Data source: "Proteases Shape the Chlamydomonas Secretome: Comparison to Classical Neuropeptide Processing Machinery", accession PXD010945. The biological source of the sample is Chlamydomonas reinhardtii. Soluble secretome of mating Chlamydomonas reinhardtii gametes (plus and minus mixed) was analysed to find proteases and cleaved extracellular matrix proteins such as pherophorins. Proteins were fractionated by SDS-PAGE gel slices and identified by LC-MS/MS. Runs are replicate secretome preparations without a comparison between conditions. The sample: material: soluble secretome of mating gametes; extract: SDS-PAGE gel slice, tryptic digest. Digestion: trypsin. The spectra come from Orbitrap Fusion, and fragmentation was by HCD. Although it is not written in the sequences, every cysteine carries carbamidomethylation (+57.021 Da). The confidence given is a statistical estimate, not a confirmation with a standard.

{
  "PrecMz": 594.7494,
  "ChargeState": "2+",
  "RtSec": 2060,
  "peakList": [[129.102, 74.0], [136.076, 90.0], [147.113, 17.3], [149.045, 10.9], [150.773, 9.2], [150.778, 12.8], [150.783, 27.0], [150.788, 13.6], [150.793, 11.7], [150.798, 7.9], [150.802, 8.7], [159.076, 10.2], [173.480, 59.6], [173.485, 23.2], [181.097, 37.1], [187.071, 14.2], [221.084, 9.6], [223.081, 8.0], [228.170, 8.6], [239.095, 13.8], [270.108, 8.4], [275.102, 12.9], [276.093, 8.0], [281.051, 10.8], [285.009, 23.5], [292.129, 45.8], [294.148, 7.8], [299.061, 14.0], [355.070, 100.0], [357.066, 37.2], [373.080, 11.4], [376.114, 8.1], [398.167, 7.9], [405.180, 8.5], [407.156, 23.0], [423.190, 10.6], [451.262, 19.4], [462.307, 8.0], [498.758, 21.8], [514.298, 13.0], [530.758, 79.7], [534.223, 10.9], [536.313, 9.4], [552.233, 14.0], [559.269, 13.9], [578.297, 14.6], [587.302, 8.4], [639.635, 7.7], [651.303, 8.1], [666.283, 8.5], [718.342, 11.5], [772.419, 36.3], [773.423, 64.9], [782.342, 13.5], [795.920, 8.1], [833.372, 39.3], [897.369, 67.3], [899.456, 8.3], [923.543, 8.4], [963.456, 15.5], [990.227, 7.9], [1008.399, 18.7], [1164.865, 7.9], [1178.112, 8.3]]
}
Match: YQDMVEEM(ox)K, secure
Modified residues: oxidation on M8
Formula: C49H77N11O19S2
Precursor mass error: +0.3 ppm
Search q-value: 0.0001
Protein match: 14-3-3-like protein (erb14, Q7X7A7)
Protein's organism: Chlamydomonas reinhardtii
Observed mass: 1187.484 Da
Assignments: 136.076 (immonium Y); 129.102 (y_1-H2O+); 897.369 (y_7+); 292.129 (b_2+); 833.372 (y_7-CH4SO+); 407.156 (b_3+); 1008.399 (y_8-NH3+); 147.113 (y_1+); 552.233 (y_4+); 782.342 (y_6+); 275.102 (b_2-NH3+); 718.342 (y_6-CH4SO+); 534.223 (y_4-H2O+); 423.190 (y_3+); 405.180 (y_3-H2O+); 587.302 (y_5-CH4SO+); 651.303 (y_5+); 294.148 (y_2+)